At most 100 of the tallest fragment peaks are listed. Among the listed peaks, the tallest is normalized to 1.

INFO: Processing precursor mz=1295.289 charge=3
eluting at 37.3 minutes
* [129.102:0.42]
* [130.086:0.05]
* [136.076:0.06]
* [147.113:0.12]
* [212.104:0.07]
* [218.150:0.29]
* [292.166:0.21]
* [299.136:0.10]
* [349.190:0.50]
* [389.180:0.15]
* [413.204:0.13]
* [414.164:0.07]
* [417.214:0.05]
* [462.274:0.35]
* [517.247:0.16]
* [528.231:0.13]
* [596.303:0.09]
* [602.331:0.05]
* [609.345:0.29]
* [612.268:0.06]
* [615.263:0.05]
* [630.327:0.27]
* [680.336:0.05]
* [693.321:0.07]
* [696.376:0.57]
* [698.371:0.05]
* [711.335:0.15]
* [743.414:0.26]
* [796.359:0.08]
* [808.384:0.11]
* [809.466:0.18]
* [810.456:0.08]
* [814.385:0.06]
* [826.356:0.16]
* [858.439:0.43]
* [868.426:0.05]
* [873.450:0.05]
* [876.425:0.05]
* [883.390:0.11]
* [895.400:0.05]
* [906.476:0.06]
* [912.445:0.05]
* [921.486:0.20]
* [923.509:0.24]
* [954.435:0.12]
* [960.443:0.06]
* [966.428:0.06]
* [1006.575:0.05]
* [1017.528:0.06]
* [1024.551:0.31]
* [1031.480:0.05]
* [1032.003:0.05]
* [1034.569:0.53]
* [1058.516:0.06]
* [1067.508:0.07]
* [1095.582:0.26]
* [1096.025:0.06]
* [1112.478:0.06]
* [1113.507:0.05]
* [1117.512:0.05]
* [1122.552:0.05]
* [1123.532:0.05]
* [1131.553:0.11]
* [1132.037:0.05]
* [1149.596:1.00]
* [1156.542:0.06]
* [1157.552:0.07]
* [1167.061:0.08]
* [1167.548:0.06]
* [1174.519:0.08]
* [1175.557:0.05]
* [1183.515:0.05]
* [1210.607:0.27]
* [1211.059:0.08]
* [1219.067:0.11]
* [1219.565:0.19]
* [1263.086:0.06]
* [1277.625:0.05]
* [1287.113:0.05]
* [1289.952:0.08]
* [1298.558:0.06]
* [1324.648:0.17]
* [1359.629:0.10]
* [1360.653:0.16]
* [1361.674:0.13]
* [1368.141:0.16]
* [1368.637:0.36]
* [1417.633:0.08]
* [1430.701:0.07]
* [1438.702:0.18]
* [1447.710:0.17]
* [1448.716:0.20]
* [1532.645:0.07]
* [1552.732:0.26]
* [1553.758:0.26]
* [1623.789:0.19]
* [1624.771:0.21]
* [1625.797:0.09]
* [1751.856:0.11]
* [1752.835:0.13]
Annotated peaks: 147.113 = y1 +K; 218.150 = y2 +A; 349.190 = y3 +M; 462.274 = y4 +L; 609.345 = y5 +F; 696.376 = y6 +S; 809.466 = y7 +L; 923.509 = y8 +N; 1024.551 = y9 +T; 1095.582 = y10 +A; 1210.607 = y11 +D; 1324.648 = y12 +N; 1438.702 = y13 +N; 1552.732 = y14 +N; 1623.789 = y15 +A; 1751.856 = y17 +GA; 876.425 = y17++; 1219.067 = y24++; 1368.141 = y27++ +PNS; 292.166 = b2 +YK; 680.336 = b5 +PYQ; 921.486 = b7 +QL; 1034.569 = b8 +I; 1149.596 = b9 +D; 1447.710 = b12 +PNS; 1031.480 = b18++; 129.102 = y1-H2O; 130.086 = y1-NH3; 906.476 = y8-NH3; 711.335 = y13-NH3++; 1359.629 = y27-NH3++; 1017.528 = b8-NH3; 1430.701 = b12-NH3; 1058.516 = b19-NH3++; 1157.552 = b22-H2O++; 1006.575 = a8; 212.104 = int(PN); 299.136 = int(PNS); 389.180 = int(PYQ); 413.204 = int(PTVD); 414.164 = int(DPNS); 528.231 = int(PTVDD); 596.303 = int(PNSPTV); 615.263 = int(PTVDDS); 630.327 = int(PYQQL); 743.414 = int(PYQQLI); 136.076 = imm Y; 1219.565 = y24++ isotope; 1368.637 = y27++ isotope; 1448.716 = b12 isotope
Ranking:
- YKPYQQLIDPNSPTVDDSAGAANNNDATNLSFLMAK (99%)
Mods: none
Elemental formula: C168H259N45O59S
Theoretical neutral mass: 3882.8370 Da
Bonds covered: 23 of 35
Source protein: TonB-dependent receptor plug (Celly_0448, F0R9G1)

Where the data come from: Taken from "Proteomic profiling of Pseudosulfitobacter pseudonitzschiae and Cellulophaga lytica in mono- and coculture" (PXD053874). Species in the dataset: Cellulophaga lytica and Pseudosulfitobacter pseudonitzschiae. Experimental condition: material: cells from agar colonies; medium: RMAR agar (1.2% agar). The proteins underwent trypsin digestion. The instrument was Orbitrap Exploris 480, and the fragmentation method was HCD.